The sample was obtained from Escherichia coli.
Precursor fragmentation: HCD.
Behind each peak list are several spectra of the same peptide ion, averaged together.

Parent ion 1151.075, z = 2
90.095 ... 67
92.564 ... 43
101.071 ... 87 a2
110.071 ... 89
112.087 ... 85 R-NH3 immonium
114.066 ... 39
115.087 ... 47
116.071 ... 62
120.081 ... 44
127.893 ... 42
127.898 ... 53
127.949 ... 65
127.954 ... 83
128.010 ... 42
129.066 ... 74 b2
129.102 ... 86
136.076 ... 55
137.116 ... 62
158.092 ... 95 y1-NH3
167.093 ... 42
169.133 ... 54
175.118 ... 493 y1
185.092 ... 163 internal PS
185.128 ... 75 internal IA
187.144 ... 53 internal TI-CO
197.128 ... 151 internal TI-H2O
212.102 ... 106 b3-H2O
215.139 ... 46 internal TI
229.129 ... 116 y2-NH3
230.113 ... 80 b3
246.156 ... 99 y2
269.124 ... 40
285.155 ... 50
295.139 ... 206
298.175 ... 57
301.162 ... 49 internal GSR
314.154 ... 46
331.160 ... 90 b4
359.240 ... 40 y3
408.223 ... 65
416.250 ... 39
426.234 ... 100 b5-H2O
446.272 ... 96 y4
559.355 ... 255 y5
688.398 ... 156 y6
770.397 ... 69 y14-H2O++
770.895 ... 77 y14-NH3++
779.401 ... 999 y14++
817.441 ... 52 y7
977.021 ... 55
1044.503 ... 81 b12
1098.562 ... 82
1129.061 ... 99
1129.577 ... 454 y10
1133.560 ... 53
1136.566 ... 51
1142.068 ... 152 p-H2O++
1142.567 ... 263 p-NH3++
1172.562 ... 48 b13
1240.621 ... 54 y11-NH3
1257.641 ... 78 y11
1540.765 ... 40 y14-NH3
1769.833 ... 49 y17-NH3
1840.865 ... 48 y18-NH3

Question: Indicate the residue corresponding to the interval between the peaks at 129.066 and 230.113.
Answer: The difference is 101.047, which corresponds to threonine (T), residue mass 101.048.

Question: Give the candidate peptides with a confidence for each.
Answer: GATTIAGGDGSRQPSQEELSIAR (confident)